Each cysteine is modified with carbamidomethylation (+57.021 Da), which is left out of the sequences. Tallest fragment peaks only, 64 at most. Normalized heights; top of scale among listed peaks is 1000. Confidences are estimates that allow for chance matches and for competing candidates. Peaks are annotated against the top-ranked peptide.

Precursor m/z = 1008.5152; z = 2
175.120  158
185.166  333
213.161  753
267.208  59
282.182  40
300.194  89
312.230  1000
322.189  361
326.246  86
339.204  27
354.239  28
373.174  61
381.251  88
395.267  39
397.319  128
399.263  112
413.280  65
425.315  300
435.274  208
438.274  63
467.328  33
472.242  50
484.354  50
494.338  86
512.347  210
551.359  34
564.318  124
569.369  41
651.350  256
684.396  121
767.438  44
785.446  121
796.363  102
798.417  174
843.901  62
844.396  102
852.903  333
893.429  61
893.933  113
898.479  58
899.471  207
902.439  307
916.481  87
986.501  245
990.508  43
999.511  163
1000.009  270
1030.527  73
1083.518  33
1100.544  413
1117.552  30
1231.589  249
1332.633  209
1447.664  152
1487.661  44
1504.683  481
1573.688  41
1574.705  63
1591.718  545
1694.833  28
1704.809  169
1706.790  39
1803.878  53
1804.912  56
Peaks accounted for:
y1: 175.120
y2: 322.189
y3: 435.274
y4: 564.318
y5: 651.350
y6: 798.417
y7: 899.471
y8: 986.501
y9: 1100.544
y10: 1231.589
y11: 1332.633
y12: 1447.664
y13: 1504.683
y14: 1591.718
y14++: 796.363
y15: 1704.809
y15++: 852.903
y16: 1803.878
y16++: 902.439
b2: 213.161
b3: 312.230
b4: 425.315
b5: 512.347
b6: 569.369
b7: 684.396
b8: 785.446
b9: 916.481
b10: 1030.527
b11: 1117.552
b16: 1694.833
y9-NH3: 1083.518
y13-NH3: 1487.661
y15-H2O++: 843.901
y15-NH3++: 844.396
y16-H2O++: 893.429
y16-NH3++: 893.933
b5-H2O: 494.338
b6-H2O: 551.359
b8-H2O: 767.438
b9-H2O: 898.479
a2: 185.166
a4: 397.319
a5: 484.354
prec-H2O++: 999.511
prec-NH3++: 1000.009
int VLS-H2O: 282.182
int VLS: 300.194
int IVL: 326.246
int LSGD: 373.174
int IVLS: 413.280
Matches:
1. VIVLSGDTMNSTFSEIFR [confident, 99%]
Modified residues: none | Precursor mass error: +6.2 ppm | Matched intensity: 93% | Bond coverage: 16 of 17 | Protein: Transketolase-like protein 2 (TKTL2, Q9H0I9) | Location: 339-356 | Protein's organism: Homo sapiens | Observed mass: 2015.016 Da

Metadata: Biological source: Homo sapiens. Digestion of the proteins employed trypsin. Fragment ions were generated by HCD.